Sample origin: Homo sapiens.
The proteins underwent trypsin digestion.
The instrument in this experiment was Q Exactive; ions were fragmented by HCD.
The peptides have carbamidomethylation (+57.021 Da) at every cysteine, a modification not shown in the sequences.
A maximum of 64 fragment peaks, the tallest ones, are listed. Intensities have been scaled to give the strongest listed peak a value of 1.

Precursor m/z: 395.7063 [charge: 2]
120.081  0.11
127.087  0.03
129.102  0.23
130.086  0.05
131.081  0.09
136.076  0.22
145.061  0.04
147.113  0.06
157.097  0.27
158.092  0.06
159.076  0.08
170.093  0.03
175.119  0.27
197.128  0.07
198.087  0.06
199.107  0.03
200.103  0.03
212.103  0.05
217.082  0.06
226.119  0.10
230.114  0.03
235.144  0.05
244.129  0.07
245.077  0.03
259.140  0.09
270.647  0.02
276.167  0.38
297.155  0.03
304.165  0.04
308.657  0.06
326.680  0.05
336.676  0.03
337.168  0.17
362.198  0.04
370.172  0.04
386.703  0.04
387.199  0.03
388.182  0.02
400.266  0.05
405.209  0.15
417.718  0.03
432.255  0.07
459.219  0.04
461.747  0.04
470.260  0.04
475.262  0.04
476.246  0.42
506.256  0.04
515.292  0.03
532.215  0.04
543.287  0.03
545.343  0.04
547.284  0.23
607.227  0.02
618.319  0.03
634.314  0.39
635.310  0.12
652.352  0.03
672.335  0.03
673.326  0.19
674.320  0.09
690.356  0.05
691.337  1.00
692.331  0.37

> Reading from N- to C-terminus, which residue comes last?
That is arginine (R).

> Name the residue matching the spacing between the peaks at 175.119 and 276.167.
Observed difference: 101.048. Matching residue: threonine (T). Residue mass: 101.048.

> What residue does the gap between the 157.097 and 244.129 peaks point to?
A residue mass of 87.032, that of serine (S), matches the observed gap of 87.032.

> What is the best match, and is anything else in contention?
{"VGSAAQ[+0.9840]TR": "almost certain"}

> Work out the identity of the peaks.
m/z 129.102: a2
m/z 131.081: int SA-CO
m/z 145.061: int GS
m/z 157.097: b2
m/z 158.092: y1-NH3
m/z 159.076: int SA
m/z 175.119: y1
m/z 226.119: b3-H2O
m/z 230.114: y4-NH3++
m/z 244.129: b3
m/z 259.140: y2-NH3
m/z 276.167: y2
m/z 297.155: b4-H2O
m/z 308.657: y6-H2O++
m/z 337.168: y7-H2O++
m/z 386.703: prec-H2O++
m/z 387.199: y3-H2O
m/z 388.182: y3-NH3
m/z 405.209: y3
m/z 459.219: y4-NH3
m/z 476.246: y4
m/z 547.284: y5
m/z 634.314: y6
m/z 673.326: y7-H2O
m/z 691.337: y7

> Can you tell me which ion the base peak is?
The ion y7 gives the peak at m/z 691.337; it corresponds to the last 7 residues (GSAAQTR), charge 1+.